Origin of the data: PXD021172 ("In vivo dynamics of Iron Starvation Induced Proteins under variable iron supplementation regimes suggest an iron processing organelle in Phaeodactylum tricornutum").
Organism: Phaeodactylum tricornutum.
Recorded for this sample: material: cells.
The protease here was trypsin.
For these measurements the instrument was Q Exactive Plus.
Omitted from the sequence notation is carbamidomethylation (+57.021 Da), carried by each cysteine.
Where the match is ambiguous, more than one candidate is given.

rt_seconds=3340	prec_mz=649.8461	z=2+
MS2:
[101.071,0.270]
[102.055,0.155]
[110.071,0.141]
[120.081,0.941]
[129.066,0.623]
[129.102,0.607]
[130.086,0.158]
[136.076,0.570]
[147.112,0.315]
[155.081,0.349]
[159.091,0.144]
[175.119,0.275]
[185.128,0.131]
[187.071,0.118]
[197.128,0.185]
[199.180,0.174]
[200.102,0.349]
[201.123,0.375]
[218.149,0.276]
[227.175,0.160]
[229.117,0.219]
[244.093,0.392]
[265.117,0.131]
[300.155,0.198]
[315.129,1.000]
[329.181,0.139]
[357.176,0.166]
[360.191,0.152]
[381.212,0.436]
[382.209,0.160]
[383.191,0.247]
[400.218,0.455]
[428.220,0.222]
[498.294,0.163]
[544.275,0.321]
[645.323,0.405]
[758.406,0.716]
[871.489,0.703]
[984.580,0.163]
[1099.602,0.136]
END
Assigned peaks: 147.11: y1+ +K; 218.15: y2+ +A; 381.21: y3+ +Y; 544.28: y4+ +Y; 645.32: y5+ +T; 758.41: y6+ +L; 871.49: y7+ +I; 984.58: y8+ +I; 1099.60: y9+ +D; 129.07: b2+ +AG; 200.10: b3+ +A; 315.13: b4+ +D; 129.10: y1-H2O+; 130.09: y1-NH3+; 201.12: y2-NH3+; 101.07: a2+; 187.07: internal AD; 199.18: internal II-CO; 227.18: internal II; 229.12: internal DI; 244.09: internal GAD; 265.12: internal TY; 300.16: internal ADI; 357.18: internal GADI; 136.08: immonium Y
Call: AGADIILTYYAK (high)
Mass error: -10.9 ppm
Matched intensity: 70%
Bonds covered: 10 of 11
Measured neutral mass: 1297.678 Da
Order not fixed by the main ion series: A1-G2